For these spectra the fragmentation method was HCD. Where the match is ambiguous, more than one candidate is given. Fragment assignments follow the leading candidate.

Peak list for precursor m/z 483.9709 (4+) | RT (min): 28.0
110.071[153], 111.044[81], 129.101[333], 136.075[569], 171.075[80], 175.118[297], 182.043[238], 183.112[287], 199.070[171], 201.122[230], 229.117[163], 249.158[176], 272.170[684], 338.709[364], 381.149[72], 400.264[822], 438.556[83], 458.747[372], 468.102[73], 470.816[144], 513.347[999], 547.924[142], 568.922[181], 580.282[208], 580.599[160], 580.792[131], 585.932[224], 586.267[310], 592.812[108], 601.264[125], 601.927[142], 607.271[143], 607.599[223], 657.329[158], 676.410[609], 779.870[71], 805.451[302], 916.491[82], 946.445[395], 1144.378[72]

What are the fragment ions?
175.118 y1, 272.170 y2, 400.264 y3, 513.347 y4, 676.410 y5, 338.709 y5^2, 805.451 y6, 657.329 y10^2, 438.556 y10^3, 568.922 y13^3, 607.271 y14^3, 229.117 b2, 916.491 y7-NH3, 458.747 y7-NH3^2, 580.282 y9-NH3^2, 201.122 a2, 381.149 int. DHQ, 110.071 imm(H), 136.075 imm(Y)

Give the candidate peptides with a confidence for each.
LDM(+15.99)EDHQDQEYIKPR
Reliability: 99%
Alternatives: n/a